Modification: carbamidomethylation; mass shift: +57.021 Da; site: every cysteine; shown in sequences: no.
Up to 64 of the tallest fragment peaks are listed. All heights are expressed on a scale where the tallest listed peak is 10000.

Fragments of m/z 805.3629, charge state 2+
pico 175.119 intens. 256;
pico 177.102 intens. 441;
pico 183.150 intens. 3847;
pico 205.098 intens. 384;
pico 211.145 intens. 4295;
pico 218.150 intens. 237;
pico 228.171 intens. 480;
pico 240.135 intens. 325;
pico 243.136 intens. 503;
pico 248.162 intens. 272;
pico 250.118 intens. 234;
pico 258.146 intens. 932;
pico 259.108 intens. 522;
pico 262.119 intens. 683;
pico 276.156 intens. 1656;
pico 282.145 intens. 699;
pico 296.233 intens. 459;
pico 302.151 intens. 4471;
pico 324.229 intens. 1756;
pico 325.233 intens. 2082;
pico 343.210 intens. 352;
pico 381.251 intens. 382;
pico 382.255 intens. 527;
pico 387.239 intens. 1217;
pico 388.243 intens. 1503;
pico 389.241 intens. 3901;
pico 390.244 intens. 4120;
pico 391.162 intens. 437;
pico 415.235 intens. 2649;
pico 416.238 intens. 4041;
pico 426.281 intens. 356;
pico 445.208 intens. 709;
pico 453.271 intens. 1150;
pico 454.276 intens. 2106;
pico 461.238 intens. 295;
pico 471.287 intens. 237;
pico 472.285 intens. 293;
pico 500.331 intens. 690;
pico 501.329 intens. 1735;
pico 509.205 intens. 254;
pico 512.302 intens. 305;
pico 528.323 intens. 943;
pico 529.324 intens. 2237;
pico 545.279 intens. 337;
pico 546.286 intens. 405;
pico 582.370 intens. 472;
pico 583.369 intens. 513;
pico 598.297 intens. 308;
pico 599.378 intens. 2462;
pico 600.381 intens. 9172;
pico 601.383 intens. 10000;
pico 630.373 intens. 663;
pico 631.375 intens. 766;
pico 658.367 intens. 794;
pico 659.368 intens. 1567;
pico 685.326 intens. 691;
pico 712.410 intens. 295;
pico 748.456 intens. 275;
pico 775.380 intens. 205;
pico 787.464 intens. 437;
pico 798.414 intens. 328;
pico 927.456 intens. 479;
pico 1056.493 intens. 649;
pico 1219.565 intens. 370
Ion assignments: 218.15 [y2 +AK], 461.24 [y4 +NE], 598.30 [y5 +H], 685.33 [y6 +S], 798.41 [y7 +I], 927.46 [y8 +E], 1056.49 [y9 +E], 1219.57 [y10 +Y], 391.16 [b3 +[Acetyl]-SFN], 259.11 [b2-H2O]
First choice: [Acetyl]-SFNYEEISHNEAK
Match confidence: probable, 90%
Competing matches: nothing close
Mods: acetylation on the N-terminus
Chemical formula: C70H100N18O26
Precursor error: +3.5 ppm
Matched intensity: 5%
Backbone bonds with an ion: 8 of 12
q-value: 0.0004
Species: Bombyx mori

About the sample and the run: Sample organism: Bombyx mori. Sample conditions: material: whole animal; time: pupa, day 3 post-pupation; stage: pupa. The digestion used trypsin. MS2 spectra: HCD, acquired on Orbitrap Exploris 480.